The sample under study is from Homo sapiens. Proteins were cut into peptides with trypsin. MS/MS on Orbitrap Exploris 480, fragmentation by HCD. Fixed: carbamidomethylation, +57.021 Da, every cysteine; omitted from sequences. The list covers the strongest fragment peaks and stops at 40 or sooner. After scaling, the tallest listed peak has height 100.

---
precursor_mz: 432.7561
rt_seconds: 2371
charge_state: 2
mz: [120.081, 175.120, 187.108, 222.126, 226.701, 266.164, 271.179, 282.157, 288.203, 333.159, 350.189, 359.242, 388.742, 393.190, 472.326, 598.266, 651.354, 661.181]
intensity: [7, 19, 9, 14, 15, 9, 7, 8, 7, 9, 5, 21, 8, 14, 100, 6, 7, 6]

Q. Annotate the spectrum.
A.
- y1, 175.120
- y2, 288.203
- y3, 359.242
- y4, 472.326
- b4, 393.190
- y2-NH3, 271.179

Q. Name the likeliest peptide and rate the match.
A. GPHTLALR, probability 98%

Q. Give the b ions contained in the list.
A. b4.